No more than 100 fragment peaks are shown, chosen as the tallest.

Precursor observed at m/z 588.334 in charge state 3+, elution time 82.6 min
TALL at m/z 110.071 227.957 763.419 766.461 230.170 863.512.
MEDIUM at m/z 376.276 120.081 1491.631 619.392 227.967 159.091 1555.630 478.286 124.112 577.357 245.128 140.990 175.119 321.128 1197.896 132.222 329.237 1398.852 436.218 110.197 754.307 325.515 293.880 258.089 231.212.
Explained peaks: 175.119 = y1 | 619.392 = y5 | 766.461 = y6 | 863.512 = y7 | 478.286 = b2 | 577.357 = b3 | 763.419 = b5 | 245.128 = internal-PF | 110.071 = imm. H | 120.081 = imm. F | 230.170 = intact tag
ID: [TMT6plex]-TFVADHPFAFIIR [0.99]
PTMs: a TMT 6/10/11-plex tag on the N-terminus
Molecular formula: C83[13C]4H128N19[15N]O19
Theoretical neutral mass: 1761.9769 Da
Matched intensity: 52%
Backbone bonds with an ion: 7 of 12
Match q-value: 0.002
Organism: Drosophila melanogaster
Measured neutral mass: 1761.980 Da

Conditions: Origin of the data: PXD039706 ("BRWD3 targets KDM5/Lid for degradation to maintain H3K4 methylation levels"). The sample derives from Drosophila melanogaster. Recorded for this sample: material: embryos; time: 18-24 h after egg laying; extract: anti-HA immunoprecipitation; mixed conditions: BRWD3-HA IP and Oregon-R control IP, 3 replicates each. Digestion: trypsin. How were the spectra acquired? On Orbitrap Fusion, using HCD.